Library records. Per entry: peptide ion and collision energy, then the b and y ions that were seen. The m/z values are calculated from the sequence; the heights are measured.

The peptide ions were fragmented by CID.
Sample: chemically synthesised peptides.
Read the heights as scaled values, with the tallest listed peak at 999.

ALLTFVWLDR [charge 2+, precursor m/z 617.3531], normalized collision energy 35
175.119 19 y1
185.128 72 b2
290.146 343 y2
298.213 155 b3
399.260 246 b4
403.230 333 y3
418.227 20 y6++
468.751 14 y7++
525.293 351 y8++
546.329 301 b5
589.309 975 y4
645.397 515 b6
688.378 999 y5
831.476 228 b7
835.446 806 y6
936.494 896 y7
944.560 326 b8
1049.578 483 y8
1059.587 89 b9
1162.662 1 y9

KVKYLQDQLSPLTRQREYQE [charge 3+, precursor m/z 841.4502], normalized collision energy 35
276.119 3 y2
356.266 30 b3
438.253 3 b7++
439.182 10 y3
502.282 27 b8++
519.329 8 b4
555.270 7 y8++
568.225 3 y4
602.340 4 b10++
632.413 39 b5
660.339 61 y10++
703.855 87 y11++
707.409 10 b12++
724.326 10 y5
760.397 185 y12++
760.472 185 b6
824.426 586 y13++
835.983 3 b14++
852.385 8 y6
875.499 103 b7
881.940 165 y14++
945.969 308 y15++
978.063 13 b16++
1002.511 601 y16++
1003.557 219 b8
1008.486 1 y7
1042.584 32 b17++
1084.043 999 y17++
1109.533 4 y8
1116.641 36 b9
1148.090 606 y18++
1188.145 9 b19++
1197.624 236 y19++
1203.673 42 b10
1222.617 3 y9
1300.726 1 b11
1319.670 2 y10
1406.702 3 y11
1413.810 1 b12
1514.858 1 b13
1519.786 1 y12
1647.845 5 y13

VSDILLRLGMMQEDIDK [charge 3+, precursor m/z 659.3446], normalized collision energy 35
187.108 7 b2
188.116 1 y3++
245.629 9 y4++
262.140 22 y2
302.135 78 b3
310.150 4 y5++
374.180 24 y6++
375.224 18 y3
399.248 46 b7++
415.219 65 b4
439.700 40 y7++
455.790 25 b8++
484.300 182 b9++
490.251 36 y4
505.220 59 y8++
528.303 138 b5
533.731 37 y9++
590.273 64 y10++
615.341 121 b11++
619.293 79 y5
641.387 355 b6
668.323 170 y11++
679.370 28 b12++
724.865 589 y12++
743.891 31 b13++
747.352 120 y6
781.407 779 y13++
797.488 52 b7
801.405 130 b14++
837.950 224 y14++
857.947 272 b15++
878.392 115 y7
895.463 999 y15++
910.572 29 b8
915.460 36 b16++
938.979 300 y16++
967.594 46 b9
1009.433 80 y8
1066.454 43 y9
1098.634 48 b10
1179.538 27 y10
1229.674 10 b11
1357.733 1 b12
1486.776 1 b13
1674.892 1 y14

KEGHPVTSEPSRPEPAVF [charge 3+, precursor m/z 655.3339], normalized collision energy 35
258.145 1 b2
265.155 22 y2
315.166 1 b3
324.677 8 b6++
336.192 1 y3
375.201 3 b7++
418.717 3 b8++
433.245 20 y4
452.225 11 b4
483.238 87 b9++
500.267 23 y9++
531.764 4 b10++
549.278 1 b5
562.287 5 y5
564.788 8 y10++
575.280 7 b11++
648.346 9 b6
708.362 1 y13++
749.394 2 b7
756.888 18 y14++
766.379 78 b14++
814.905 5 b15++
815.441 6 y7
836.426 7 b8
850.424 523 b16++
853.928 3 y16++
899.958 999 b17++
902.473 14 y8
918.450 13 y17++
965.469 17 b9
999.526 44 y9
1128.568 1 y10
1215.600 1 y11
1316.648 3 y12

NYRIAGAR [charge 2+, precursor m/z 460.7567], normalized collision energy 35
175.119 451 y1
244.153 17 y5++
246.156 38 y2
274.153 5 b4++
278.114 131 b2
303.178 369 y3
309.672 61 b5++
322.204 152 y6++
338.182 29 b6++
373.701 43 b7++
374.215 640 y4
403.735 301 y7++
434.215 445 b3
487.299 999 y5
547.299 120 b4
618.336 288 b5
643.400 24 y6
675.357 156 b6
746.394 816 b7
806.463 7 y7

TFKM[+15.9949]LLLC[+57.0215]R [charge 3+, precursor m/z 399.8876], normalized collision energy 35
168.078 8 y2++
175.119 59 y1
189.113 4 b3++
249.123 51 b2
262.630 15 b4++
281.163 35 y4++
319.173 55 b5++
335.150 247 y2
337.705 14 y5++
375.715 482 b6++
377.218 76 b3
411.222 10 y6++
432.257 51 b7++
448.234 999 y3
475.270 362 y7++
512.272 27 b8++
524.254 24 b4
548.804 85 y8++
561.318 93 y4
637.338 135 b5
674.402 7 y5
750.422 44 b6
821.437 2 y6
863.506 2 b7

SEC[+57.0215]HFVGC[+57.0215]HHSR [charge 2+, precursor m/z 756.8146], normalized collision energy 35
262.151 133 y2
377.113 54 b3
377.164 54 y6++
399.210 209 y3
500.233 9 y8++
514.171 249 b4
536.269 252 y4
568.762 343 y9++
626.243 25 b10++
648.777 876 y10++
661.240 674 b5
669.759 12 b11++
696.299 198 y5
713.299 60 y11++
753.321 68 y6
760.308 46 b6
817.330 123 b7
852.389 999 y7
977.360 136 b8
999.458 818 y8
1114.419 199 b9
1136.517 158 y9
1251.478 172 b10
1296.547 26 y10
1338.510 24 b11

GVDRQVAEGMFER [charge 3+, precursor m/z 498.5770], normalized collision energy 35
152.584 9 y2++
157.097 64 b2
175.119 254 y1
226.119 97 y3++
272.124 199 b3
278.646 59 b5++
291.639 100 y4++
304.162 223 y2
320.150 73 y5++
328.180 180 b6++
363.698 424 b7++
384.671 241 y6++
420.189 289 y7++
428.220 815 b8++
428.225 815 b4
451.230 739 y3
456.730 429 b9++
469.724 233 y8++
522.251 383 b10++
533.753 52 y9++
556.284 152 b5
582.270 759 y4
595.785 145 b11++
611.803 162 y10++
639.292 999 y5
655.352 427 b6
660.306 512 b12++
669.317 451 y11++
718.851 71 y12++
726.389 172 b7
768.334 517 y6
839.372 150 y7
855.432 61 b8
912.453 103 b9
938.440 8 y8
1043.494 11 b10

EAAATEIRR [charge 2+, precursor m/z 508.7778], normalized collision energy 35
175.119 210 y1
201.087 43 b2
272.124 45 b3
287.177 32 y4++
331.220 26 y2
337.701 65 y5++
343.161 65 b4
373.219 85 y6++
408.738 113 y7++
444.209 999 b5
444.257 999 y8++
444.304 999 y3
573.251 42 b6
573.347 42 y4
674.394 75 y5
745.432 42 y6
816.469 24 y7
842.437 231 b8
887.506 12 y8

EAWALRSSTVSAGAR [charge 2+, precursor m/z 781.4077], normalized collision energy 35
246.156 2 y2
303.178 18 y3
374.215 30 y4
387.166 41 b3
418.217 3 y9++
458.203 71 b4
461.247 92 y5
496.268 25 y10++
551.288 4 b10++
552.810 59 y11++
560.315 52 y6
571.287 31 b5
588.328 38 y12++
630.323 12 b12++
658.833 14 b13++
661.363 90 y7
681.368 55 y13++
716.886 999 y14++
727.389 119 b6
748.395 181 y8
814.421 27 b7
835.427 397 y9
901.453 31 b8
991.528 12 y10
1002.500 45 b9
1101.569 149 b10
1104.612 5 y11
1175.649 7 y12
1188.601 57 b11
1259.638 96 b12
1316.659 40 b13
1361.728 1 y13
1387.696 149 b14
1432.766 6 y14